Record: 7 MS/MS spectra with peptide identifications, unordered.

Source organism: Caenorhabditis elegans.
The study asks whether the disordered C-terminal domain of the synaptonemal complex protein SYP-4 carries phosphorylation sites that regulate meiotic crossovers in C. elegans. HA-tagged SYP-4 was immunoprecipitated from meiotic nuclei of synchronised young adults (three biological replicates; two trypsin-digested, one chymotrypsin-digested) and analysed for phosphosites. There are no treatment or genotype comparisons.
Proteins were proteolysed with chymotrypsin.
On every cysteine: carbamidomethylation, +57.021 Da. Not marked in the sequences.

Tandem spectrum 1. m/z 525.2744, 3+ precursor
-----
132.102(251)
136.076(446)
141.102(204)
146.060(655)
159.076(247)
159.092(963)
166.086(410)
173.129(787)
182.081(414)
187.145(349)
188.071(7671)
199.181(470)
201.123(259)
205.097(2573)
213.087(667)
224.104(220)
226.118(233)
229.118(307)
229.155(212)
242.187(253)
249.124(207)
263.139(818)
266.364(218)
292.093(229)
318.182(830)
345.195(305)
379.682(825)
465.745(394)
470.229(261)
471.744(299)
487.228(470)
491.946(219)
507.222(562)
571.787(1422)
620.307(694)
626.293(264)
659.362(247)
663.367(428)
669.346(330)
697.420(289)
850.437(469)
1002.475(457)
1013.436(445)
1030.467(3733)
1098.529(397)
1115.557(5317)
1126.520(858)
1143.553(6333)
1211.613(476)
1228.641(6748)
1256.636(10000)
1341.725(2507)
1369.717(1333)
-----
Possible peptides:
  RGGSERDTNGILIW, high
Calculated monoisotopic mass: 1572.8009 Da | Matched intensity: 68% | Bonds covered: 6 of 13 | Measured neutral mass: 1572.801 Da
Fragment ions: 1256.636 [b12], 1228.641 [a12], 1143.553 [b11], 1115.557 [a11], 1030.467 [b10], 205.097 [y1], 1341.725 [a13], 1369.717 [b13], 159.092 [imm. W], 1126.520 [b11-NH3], 318.182 [y2], 379.682 [b7^2], 620.307 [b12-NH3^2], 507.222 [b10-NH3^2], 487.228 [b5], 1002.475 [a10], 1013.436 [b10-NH3]

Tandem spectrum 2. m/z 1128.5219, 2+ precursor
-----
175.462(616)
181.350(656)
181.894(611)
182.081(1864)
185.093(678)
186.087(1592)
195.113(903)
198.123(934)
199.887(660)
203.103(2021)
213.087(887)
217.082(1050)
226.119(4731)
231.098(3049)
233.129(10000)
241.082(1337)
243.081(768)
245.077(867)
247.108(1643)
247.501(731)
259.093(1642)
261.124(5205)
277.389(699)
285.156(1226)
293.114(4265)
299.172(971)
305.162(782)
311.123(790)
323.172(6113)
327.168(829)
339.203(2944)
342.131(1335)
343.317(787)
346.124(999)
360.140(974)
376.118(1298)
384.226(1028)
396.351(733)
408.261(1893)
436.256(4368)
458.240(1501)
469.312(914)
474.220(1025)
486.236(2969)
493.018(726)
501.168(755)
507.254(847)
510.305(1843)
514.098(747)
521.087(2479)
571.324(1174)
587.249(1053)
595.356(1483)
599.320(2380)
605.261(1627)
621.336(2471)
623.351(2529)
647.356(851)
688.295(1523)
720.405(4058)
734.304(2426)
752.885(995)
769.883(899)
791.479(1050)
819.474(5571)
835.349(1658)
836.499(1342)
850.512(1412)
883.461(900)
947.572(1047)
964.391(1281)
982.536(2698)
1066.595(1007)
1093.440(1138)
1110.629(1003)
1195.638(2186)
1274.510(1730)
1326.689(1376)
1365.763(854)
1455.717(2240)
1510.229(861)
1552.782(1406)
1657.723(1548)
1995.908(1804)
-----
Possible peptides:
  YPPQIGQVVKTDEMETEEY, very high
Calculated monoisotopic mass: 2255.0304 Da | Matched intensity: 46% | Bonds covered: 8 of 18 | Measured neutral mass: 2255.029 Da
Fragment ions: 233.129 [a2], 323.172 [int. PPQ], 261.124 [b2], 436.256 [int. PPQI], 293.114 [y2-H2O], 486.236 [b4], 339.203 [int. PQI], 982.536 [b9], 623.351 [int. PQIGQV], 621.336 [int. PPQIGQ], 599.320 [b5], 182.081 [y1], 1995.908 [y17], 1274.510 [y10], 1657.723 [y14], 458.240 [a4], 342.131 [int. ETE-H2O], 376.118 [int. DEM], 285.156 [int. GQV], 571.324 [a5], 384.226 [int. GQVV], 474.220 [int. KTDE], 1110.629 [b10], 346.124 [int. TDE], 360.140 [int. ETE], 299.172 [int. QIG], 883.461 [b8], 311.123 [y2]

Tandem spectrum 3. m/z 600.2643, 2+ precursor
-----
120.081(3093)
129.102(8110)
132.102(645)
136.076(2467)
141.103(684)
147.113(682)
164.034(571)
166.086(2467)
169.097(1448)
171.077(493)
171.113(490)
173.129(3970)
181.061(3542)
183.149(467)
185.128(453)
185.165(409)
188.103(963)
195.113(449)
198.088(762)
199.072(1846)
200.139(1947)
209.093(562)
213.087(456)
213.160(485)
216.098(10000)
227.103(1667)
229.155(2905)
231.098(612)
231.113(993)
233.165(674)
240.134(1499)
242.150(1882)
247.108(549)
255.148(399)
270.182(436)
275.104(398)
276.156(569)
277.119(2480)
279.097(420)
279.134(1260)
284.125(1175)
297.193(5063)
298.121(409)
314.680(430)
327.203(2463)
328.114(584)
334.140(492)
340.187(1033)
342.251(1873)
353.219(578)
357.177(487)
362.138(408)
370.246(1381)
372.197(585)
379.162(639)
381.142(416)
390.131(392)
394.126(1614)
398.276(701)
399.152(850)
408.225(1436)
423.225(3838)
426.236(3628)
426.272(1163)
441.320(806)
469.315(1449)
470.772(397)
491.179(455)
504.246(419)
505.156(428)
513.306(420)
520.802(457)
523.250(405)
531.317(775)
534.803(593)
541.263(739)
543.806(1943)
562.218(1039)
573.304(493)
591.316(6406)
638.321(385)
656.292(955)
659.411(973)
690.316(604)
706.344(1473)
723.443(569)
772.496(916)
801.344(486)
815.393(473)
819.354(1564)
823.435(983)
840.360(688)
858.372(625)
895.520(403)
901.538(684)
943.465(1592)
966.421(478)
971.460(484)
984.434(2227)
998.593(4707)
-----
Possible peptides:
  SQYDDPAKEF, very high
Calculated monoisotopic mass: 1198.5142 Da | Matched intensity: 40% | Bonds covered: 6 of 9 | Measured neutral mass: 1198.514 Da
Fragment ions: 216.098 [b2], 591.316 [y5], 297.193 [int. PAK], 423.225 [y3], 426.236 [int. PAKE], 120.081 [imm. F], 277.119 [y2-H2O], 136.076 [imm. Y], 166.086 [y1], 984.434 [y8], 199.072 [b2-NH3], 394.126 [int. YDD], 706.344 [y6], 284.125 [int. DPA], 188.103 [a2], 399.152 [int. DDPA], 198.088 [b2-H2O], 379.162 [b3], 328.114 [int. DDP], 573.304 [y5-H2O], 966.421 [y8-H2O], 491.179 [int. YDDP], 362.138 [b3-NH3]

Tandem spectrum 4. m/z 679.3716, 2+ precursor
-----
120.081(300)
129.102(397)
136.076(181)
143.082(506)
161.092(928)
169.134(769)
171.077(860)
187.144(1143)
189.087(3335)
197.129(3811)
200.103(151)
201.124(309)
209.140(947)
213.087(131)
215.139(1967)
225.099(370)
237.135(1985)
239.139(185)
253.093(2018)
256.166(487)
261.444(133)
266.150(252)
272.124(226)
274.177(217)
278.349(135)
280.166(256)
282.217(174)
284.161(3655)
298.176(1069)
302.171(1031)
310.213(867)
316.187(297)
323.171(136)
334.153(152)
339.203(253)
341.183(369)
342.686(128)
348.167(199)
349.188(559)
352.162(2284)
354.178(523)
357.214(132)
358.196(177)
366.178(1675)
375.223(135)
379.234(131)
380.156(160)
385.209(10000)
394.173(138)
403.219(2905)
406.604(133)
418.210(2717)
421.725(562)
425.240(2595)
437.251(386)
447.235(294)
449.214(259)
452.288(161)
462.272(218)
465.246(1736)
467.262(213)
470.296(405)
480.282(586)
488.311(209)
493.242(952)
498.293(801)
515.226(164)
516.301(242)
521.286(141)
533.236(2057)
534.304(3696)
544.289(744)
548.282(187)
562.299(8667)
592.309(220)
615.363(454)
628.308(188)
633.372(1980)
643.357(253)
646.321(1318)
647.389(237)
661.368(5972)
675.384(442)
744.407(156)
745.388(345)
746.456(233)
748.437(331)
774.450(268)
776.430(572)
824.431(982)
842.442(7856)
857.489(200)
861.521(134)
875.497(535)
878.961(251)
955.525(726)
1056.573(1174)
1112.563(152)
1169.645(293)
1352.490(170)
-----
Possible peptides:
  STITIPVIDHVY, very high
Calculated monoisotopic mass: 1356.7289 Da | Matched intensity: 79% | Bonds covered: 8 of 11 | Measured neutral mass: 1356.729 Da
Fragment ions: 385.209 [b4-H2O], 562.299 [int. PVIDH], 842.442 [y7], 661.368 [int. PVIDHV], 197.129 [int. PV], 284.161 [b3-H2O], 189.087 [b2], 403.219 [b4], 418.210 [y3], 425.240 [int. PVID], 352.162 [int. DHV], 533.236 [y4], 253.093 [int. DH], 237.135 [int. HV], 215.139 [int. TI], 465.246 [int. VIDH], 366.178 [int. IDH], 646.321 [y5], 1056.573 [y9], 187.144 [int. TI-CO], 298.176 [int. TIT-H2O], 302.171 [b3], 824.431 [y7-H2O], 209.140 [int. HV-CO], 161.092 [a2], 310.213 [int. IPV], 171.077 [b2-H2O], 498.293 [b5-H2O], 169.134 [int. PV-CO], 955.525 [y8], 421.725 [y7^2], 225.099 [int. DH-CO], 745.388 [y6], 316.187 [int. TIT], 516.301 [b5], 274.177 [a3], 488.311 [a5], 628.308 [y5-H2O], 136.076 [imm. Y], 515.226 [y4-H2O], 375.223 [a4]

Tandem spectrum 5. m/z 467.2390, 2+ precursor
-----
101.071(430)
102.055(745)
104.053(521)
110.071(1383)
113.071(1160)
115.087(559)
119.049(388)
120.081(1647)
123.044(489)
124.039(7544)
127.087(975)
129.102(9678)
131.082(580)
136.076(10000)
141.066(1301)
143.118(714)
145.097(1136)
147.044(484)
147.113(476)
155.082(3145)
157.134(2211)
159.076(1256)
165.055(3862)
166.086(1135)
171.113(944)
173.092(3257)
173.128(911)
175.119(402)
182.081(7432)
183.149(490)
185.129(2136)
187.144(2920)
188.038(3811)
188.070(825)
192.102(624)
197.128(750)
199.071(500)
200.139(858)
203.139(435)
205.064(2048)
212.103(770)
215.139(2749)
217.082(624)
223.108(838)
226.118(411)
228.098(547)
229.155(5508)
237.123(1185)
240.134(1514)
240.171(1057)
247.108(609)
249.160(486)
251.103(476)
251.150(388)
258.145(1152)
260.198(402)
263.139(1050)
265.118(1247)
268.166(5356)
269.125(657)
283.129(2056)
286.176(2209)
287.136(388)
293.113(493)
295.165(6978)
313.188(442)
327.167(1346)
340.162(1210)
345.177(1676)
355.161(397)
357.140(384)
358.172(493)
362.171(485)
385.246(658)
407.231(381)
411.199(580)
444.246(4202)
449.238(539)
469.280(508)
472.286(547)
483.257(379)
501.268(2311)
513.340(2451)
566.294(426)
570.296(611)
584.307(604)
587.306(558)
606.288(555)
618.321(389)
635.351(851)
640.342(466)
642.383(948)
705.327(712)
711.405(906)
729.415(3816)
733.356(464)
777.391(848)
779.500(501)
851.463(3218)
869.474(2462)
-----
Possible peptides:
  GM(ox)SEKVGPL, high
Calculated monoisotopic mass: 932.4637 Da | Matched intensity: 18% | Bonds covered: 6 of 8 | Measured neutral mass: 932.463 Da
Fragment ions: 229.155 [y2], 268.166 [y3-H2O], 729.415 [y7], 513.340 [y5], 286.176 [y3], 205.064 [b2], 141.066 [b2-CH4SO], 642.383 [y6], 711.405 [y7-H2O], 102.055 [imm. E], 705.327 [b7], 385.246 [y4], 584.307 [b6-CH4SO], 228.098 [b3-CH4SO], 104.053 [imm. M], 357.140 [b4-CH4SO]

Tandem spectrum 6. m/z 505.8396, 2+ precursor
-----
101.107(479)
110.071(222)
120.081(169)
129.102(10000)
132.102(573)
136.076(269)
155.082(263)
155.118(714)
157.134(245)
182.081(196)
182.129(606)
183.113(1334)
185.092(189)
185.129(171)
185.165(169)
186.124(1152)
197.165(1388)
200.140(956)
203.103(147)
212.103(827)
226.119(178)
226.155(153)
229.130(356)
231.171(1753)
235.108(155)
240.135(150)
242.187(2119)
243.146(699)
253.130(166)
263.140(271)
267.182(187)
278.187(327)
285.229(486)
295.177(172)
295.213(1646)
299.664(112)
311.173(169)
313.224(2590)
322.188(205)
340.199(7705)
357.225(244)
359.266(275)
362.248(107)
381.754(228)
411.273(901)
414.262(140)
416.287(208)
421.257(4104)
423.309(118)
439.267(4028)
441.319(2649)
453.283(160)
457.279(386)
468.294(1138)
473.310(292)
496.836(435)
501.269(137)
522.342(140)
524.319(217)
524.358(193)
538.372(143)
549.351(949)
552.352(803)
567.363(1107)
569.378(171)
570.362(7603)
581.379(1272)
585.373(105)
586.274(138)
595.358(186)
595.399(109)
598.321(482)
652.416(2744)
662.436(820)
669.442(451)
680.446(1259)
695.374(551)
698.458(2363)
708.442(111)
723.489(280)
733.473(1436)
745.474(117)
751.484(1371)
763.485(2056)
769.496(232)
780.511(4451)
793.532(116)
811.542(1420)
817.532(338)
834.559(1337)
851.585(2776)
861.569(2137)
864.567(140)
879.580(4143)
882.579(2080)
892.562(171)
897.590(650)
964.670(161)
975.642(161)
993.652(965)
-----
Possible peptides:
  KALKPGGKVL, very high
Calculated monoisotopic mass: 1009.6648 Da | Matched intensity: 62% | Bonds covered: 9 of 9 | Measured neutral mass: 1009.665 Da
Fragment ions: 340.199 [int. KPGG], 570.362 [y6], 780.511 [b8], 879.580 [b9], 439.267 [int. PGGKV], 851.585 [a9], 652.416 [b7], 441.319 [b4], 313.224 [b3], 698.458 [y7], 861.569 [b9-H2O], 242.187 [int. LK], 882.579 [y9], 763.485 [b8-NH3], 231.171 [y2], 295.213 [b3-H2O], 811.542 [y8], 183.113 [b2-NH3], 186.124 [int. GK], 200.140 [b2], 212.103 [int. PGG], 243.146 [int. GGK], 182.129 [b2-H2O], 132.102 [y1], 285.229 [a3], 101.107 [a1], 496.836 [precursor-H2O^2], 473.310 [y5], 359.266 [y3], 155.082 [int. PG], 157.134 [int. AL-CO], 381.754 [b8-H2O^2], 416.287 [y4], 185.129 [int. AL], 226.155 [int. KP], 538.372 [b5], 423.309 [b4-H2O], 595.399 [b6]

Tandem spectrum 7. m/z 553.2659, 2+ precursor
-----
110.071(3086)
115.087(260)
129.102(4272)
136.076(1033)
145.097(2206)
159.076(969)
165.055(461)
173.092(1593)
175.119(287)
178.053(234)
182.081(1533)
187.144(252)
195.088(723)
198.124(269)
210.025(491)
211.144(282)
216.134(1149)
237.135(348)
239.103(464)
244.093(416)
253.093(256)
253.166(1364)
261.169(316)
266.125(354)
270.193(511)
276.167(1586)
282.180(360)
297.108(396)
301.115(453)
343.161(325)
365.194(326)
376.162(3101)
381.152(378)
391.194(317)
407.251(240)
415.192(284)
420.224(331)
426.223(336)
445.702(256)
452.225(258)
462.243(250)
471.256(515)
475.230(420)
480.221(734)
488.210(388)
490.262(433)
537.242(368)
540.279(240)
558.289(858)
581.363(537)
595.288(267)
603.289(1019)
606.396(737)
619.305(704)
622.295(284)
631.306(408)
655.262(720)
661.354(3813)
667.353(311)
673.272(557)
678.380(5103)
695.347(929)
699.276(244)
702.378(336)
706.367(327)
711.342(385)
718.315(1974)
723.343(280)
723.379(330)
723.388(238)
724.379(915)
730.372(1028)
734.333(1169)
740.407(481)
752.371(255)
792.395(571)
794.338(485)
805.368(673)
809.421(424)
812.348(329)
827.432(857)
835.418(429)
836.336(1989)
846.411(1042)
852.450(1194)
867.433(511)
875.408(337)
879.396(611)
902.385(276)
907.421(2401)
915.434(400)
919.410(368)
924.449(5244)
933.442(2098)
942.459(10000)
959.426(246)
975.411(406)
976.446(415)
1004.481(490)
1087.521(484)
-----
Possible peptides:
  TASKDGAVHGY, very high
Calculated monoisotopic mass: 1104.5200 Da | Matched intensity: 35% | Bonds covered: 9 of 10 | Measured neutral mass: 1104.517 Da
Fragment ions: 924.449 [b10], 376.162 [y3], 110.071 [imm. H], 907.421 [b10-NH3], 145.097 [a2], 933.442 [y9], 718.315 [y7], 173.092 [b2], 182.081 [y1], 846.411 [y8], 136.076 [imm. Y], 730.372 [b8], 603.289 [y6], 867.433 [b9], 1004.481 [y10], 239.103 [y2], 475.230 [y4], 244.093 [int. DGA], 631.306 [b7], 915.434 [y9-H2O], 702.378 [a8], 365.194 [int. GAVH], 343.161 [int. DGAV], 415.192 [y8-NH3^2]